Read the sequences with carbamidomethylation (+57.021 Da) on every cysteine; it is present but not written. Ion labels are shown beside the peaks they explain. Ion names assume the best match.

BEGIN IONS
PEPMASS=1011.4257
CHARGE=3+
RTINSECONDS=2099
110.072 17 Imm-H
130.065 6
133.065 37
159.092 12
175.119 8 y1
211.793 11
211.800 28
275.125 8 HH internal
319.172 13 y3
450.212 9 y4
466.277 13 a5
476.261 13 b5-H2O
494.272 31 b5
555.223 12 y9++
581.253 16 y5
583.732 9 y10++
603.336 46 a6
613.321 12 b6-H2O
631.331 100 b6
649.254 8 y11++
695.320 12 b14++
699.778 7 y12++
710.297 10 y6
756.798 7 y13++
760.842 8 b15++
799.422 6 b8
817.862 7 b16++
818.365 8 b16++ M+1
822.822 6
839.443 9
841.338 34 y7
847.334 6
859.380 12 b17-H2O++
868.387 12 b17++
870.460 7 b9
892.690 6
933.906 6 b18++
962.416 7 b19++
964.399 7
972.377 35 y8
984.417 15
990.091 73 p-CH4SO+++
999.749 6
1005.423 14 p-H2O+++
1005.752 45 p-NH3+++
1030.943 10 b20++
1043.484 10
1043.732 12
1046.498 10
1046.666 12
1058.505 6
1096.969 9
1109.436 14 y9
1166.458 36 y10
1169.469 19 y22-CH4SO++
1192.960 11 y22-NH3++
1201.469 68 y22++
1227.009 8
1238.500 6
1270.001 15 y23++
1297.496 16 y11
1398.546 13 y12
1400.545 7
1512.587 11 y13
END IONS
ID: AALTHHPAAM[+15.9949]SNGNMNTMGHMMEMMGSR
Match confidence: 0.95
Formula: C119H194N40O39S7 | Theoretical neutral mass: 3031.2472 Da | Bonds covered: 17 of 27 | Protein match: Cyclic AMP-responsive element-binding protein 5 (CREB5, Q02930) | Location: 238-265 | Measured neutral mass: 3031.255 Da | Residues whose order the peaks leave open: A1-H5, P7-A8, M10-N14, G26-S27

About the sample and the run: Organism(s): Homo sapiens. Recorded for this sample: strain: U2OS; material: cells; extract: SUMO-modified peptides enriched; method: Q Exactive HF, fractionated; fraction: fraction 6. enzyme=trypsin. Fragmentation method: HCD.